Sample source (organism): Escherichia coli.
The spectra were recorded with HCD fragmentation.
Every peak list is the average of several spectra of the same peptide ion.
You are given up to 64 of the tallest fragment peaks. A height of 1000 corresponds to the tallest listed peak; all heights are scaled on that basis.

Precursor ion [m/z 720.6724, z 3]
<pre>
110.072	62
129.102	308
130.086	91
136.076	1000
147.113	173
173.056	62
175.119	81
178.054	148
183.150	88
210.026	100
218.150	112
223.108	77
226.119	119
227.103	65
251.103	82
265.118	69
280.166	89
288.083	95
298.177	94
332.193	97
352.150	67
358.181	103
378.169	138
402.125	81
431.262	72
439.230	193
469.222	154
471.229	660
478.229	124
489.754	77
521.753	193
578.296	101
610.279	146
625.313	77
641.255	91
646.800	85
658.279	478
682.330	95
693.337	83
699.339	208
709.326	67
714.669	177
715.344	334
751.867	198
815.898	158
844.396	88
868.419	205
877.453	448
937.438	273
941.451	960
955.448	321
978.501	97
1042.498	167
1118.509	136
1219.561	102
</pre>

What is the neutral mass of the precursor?
The neutral mass is 2158.995 Da, from (m/z − 1.00728) × 3.

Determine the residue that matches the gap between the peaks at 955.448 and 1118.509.
gap=163.061; residue=tyrosine (Y); residue mass=163.063

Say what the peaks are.
110.072 (immonium H) | 129.102 (y(1)-H2O) | 130.086 (y(1)-NH3) | 136.076 (immonium Y) | 147.113 (y(1)) | 173.056 (b(2)) | 218.150 (y(2)) | 223.108 (SY-CO internal) | 226.119 (GAP internal) | 227.103 (PE internal) | 251.103 (SY internal) | 265.118 (YT internal) | 280.166 (PLS-H2O internal) | 288.083 (b(3)) | 298.177 (PLS internal) | 332.193 (y(3)) | 352.150 (SYT internal) | 358.181 (y(6) 2+) | 378.169 (b(8) 2+) | 402.125 (b(4)) | 431.262 (y(4)) | 439.230 (y(8)-CH4SO 2+) | 469.222 (b(10)-H2O 2+) | 471.229 (y(8) 2+) | 478.229 (b(10) 2+) | 489.754 (y(9)-CH4SO 2+) | 521.753 (y(9) 2+) | 578.296 (y(5)) | 610.279 (b(12) 2+) | 641.255 (b(7)-NH3) | 646.800 (y(11) 2+) | 658.279 (b(7)) | 682.330 (y(19) 3+) | 699.339 (p-CH4SO 3+) | 714.669 (p-H2O 3+) | 751.867 (y(13) 2+) | 815.898 (y(15) 2+) | 844.396 (y(7)) | 868.419 (b(9)) | 877.453 (y(8)-CH4SO) | 937.438 (b(10)-H2O) | 941.451 (y(8)) | 955.448 (b(10)) | 978.501 (y(9)-CH4SO) | 1042.498 (y(9)) | 1118.509 (b(11)) | 1219.561 (b(12))

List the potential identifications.
DGDNKGAPLSYTPEHM(ox)VNAK [firm]